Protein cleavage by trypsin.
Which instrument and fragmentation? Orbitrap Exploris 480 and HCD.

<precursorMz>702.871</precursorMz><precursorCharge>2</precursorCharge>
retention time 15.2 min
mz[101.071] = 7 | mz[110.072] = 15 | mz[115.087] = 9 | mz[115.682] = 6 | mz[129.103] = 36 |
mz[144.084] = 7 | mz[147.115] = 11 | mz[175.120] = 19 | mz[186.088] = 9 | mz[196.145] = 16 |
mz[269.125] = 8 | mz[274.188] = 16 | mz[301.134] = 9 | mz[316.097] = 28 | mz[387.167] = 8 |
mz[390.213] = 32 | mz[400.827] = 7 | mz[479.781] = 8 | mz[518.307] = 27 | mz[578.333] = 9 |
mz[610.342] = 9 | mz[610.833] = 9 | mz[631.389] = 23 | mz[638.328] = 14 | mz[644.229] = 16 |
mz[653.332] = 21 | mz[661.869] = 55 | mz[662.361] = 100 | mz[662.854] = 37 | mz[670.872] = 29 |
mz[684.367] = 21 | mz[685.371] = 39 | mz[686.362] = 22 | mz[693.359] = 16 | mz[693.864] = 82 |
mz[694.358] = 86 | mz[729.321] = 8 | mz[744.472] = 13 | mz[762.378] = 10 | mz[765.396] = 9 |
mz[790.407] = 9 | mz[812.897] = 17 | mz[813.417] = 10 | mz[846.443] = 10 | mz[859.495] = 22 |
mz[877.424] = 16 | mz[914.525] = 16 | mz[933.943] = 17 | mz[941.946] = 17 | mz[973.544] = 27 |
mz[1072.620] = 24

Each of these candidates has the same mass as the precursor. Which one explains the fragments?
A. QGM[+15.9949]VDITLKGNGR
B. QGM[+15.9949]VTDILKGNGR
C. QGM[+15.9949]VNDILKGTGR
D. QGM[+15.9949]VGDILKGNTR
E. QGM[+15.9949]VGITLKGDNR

QGM[+15.9949]VNDILKGTGR, listed as C. Count the b and y ions that match: 4 for A, 4 for B, 9 for C, 5 for D and 4 for E.

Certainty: 99%
Fragment ions: a1 101.071; y1 175.120; b2 186.088; b3-CH4SO 269.125; b3-NH3 316.097; y4 390.213; y5 518.307; y6 631.389; b6-NH3 644.229; p-CH4SO 2+ 670.872; p-H2O 2+ 693.864; p-NH3 2+ 694.358; y7 744.472; y8 859.495; y9 973.544; y10 1072.620